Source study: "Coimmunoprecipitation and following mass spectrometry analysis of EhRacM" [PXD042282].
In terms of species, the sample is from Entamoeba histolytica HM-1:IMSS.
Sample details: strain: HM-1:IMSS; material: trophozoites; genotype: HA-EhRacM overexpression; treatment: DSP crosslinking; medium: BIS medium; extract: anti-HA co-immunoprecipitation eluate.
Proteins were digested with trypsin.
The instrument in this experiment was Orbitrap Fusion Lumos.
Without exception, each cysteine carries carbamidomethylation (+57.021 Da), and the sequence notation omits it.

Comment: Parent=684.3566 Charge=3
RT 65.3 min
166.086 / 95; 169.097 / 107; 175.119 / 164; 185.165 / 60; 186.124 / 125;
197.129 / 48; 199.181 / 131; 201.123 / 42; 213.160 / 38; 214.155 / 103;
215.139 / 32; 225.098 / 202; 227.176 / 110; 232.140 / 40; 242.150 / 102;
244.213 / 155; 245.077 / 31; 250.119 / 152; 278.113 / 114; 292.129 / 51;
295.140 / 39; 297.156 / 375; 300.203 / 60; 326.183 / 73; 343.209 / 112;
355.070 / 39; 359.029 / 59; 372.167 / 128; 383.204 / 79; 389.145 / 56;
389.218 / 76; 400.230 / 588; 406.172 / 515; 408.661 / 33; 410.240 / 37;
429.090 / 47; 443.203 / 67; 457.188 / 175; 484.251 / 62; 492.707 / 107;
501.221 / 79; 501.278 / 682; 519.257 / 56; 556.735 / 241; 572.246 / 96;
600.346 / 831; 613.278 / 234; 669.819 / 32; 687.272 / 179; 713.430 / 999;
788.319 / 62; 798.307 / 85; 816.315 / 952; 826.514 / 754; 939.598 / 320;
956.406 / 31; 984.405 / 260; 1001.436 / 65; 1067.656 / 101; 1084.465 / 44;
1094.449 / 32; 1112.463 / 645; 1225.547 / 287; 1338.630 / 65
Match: SHFAEDEPAQIILVTGPAR
Confidence: high, 99%
Modifications: none | Formula: C91H143N25O29 | Error: -0.2 ppm | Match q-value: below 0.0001 | Protein's organism: Entamoeba histolytica | Stretches of unproven order: S1-H2, P17-A18
Fragment ions: 169.097 is internal-PA, 175.119 is y1+, 185.165 is internal-LV-CO, 199.181 is internal-II-CO, 201.123 is internal-VT, 213.160 is internal-LV, 214.155 is internal-QI-CO, 225.098 is b2+, 227.176 is internal-II, 242.150 is internal-QI, 245.077 is internal-ED, 297.156 is internal-PAQ, 326.183 is y3-NH3+, 343.209 is y3+, 372.167 is b3+, 383.204 is y4-NH3+, 400.230 is y4+, 408.661 is b7++, 410.240 is internal-PAQI, 443.203 is b4+, 457.188 is b8++, 484.251 is y5-NH3+, 492.707 is b9++, 501.278 is y5+, 556.735 is b10++, 572.246 is b5+, 600.346 is y6+, 613.278 is b11++, 669.819 is b12++, 687.272 is b6+, 713.430 is y7+, 788.319 is a7+, 798.307 is b7-H2O+, 816.315 is b7+, 826.514 is y8+, 939.598 is y9+, 956.406 is a9+, 984.405 is b9+, 1067.656 is y10+, 1084.465 is a10+, 1094.449 is b10-H2O+, 1112.463 is b10+, 1225.547 is b11+, 1338.630 is b12+